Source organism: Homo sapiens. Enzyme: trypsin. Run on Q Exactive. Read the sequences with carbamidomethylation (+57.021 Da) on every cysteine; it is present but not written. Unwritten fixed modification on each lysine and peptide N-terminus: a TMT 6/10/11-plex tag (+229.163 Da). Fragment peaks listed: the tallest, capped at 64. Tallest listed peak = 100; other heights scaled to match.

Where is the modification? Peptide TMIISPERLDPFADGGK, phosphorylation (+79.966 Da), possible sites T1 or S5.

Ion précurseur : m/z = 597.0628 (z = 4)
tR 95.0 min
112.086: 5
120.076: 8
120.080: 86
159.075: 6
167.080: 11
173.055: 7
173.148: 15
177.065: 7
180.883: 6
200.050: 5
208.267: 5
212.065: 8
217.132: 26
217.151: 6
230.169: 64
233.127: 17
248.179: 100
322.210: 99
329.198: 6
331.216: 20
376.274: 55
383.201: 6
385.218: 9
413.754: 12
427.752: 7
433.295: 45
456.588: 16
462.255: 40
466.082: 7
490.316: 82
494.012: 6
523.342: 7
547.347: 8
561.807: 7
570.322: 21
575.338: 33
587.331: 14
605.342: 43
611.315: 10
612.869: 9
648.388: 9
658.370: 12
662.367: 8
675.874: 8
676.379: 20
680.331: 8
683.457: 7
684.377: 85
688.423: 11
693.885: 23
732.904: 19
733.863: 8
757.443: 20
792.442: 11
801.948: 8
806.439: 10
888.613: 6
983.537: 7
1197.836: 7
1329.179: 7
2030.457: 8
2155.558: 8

Assigned site S5: TMIIS[Phospho]PERLDPFADGGK. Evidence: b1 at 331.216, b2 at 462.255 and b3 at 575.338. Fits S5. Does not fit T1.

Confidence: 99%
Ion assignments:
immonium F: 120.080
b10-H3PO4^2+: 684.377
y3: 490.316
intact tag: 230.169
y1: 376.274
y2: 433.295
y4: 605.342
b2: 462.255
b3: 575.338
b8-H3PO4^2+: 570.322
b1: 331.216
b5-H3PO4: 757.443
y5: 676.379
b11-H3PO4^2+: 732.904
y4-H2O: 587.331
y5-H2O: 658.370
b4: 688.423
int(PERLD): 611.315
b12-H3PO4^2+: 806.439
int(RLD): 385.218
a3: 547.347
b7-H3PO4: 983.537
int(DG): 173.055
y2^2+: 217.151
int(PER): 383.201
immonium R-NH3: 112.086